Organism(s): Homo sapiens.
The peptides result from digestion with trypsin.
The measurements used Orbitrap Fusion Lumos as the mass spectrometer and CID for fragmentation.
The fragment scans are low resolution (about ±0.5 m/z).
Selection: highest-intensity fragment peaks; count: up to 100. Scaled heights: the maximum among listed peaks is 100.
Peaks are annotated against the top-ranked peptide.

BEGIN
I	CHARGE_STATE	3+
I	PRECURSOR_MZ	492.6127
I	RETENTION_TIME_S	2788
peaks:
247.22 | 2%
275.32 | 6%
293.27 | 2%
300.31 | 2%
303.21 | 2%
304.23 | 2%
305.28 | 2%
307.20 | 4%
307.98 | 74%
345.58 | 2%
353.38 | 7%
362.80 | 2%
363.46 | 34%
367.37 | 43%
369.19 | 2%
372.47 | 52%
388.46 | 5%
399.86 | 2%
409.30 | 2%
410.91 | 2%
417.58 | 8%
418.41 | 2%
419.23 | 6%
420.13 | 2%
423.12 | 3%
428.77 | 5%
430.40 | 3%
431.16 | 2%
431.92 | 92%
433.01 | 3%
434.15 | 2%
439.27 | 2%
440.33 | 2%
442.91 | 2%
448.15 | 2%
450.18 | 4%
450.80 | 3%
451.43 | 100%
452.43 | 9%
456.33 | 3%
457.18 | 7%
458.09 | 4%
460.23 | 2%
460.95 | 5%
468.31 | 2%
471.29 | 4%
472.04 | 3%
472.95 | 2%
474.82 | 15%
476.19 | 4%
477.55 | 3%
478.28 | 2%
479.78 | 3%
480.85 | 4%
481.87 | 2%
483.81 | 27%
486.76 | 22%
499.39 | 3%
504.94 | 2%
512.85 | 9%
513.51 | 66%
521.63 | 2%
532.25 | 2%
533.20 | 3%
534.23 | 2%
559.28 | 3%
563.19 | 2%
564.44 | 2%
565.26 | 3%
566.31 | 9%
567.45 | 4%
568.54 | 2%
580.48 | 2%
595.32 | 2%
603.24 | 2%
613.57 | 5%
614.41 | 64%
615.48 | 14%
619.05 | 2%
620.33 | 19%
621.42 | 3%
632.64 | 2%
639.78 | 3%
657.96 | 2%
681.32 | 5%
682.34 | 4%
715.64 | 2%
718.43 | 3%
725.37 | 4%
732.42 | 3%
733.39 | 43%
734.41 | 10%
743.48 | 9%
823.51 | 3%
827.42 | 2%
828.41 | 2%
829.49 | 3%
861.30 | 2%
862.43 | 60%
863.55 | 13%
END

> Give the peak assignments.
451.43: y(1) | 614.41: y(2) | 307.98: y(2)(2+) | 743.48: y(3) | 372.47: y(3)(2+) | 620.33: b(3) | 733.39: b(4) | 367.37: b(4)(2+) | 862.43: b(5) | 431.92: b(5)(2+) | 513.51: b(6)(2+) | 512.85: y(6)-H2O(2+) | 486.76: precursor-H2O(3+) | 452.43: y(1) isotope | 615.48: y(2) isotope | 621.42: b(3) isotope | 734.41: b(4) isotope | 863.55: b(5) isotope

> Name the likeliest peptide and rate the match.
  [+304.2071]-EEGIEYK[+304.2071] | 0.98

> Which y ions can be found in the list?
y1, y2 and y3.

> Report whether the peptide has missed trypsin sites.
No.

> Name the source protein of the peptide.
Dihydrolipoyl dehydrogenase, mitochondrial (DLD, P09622), residues 411 to 417.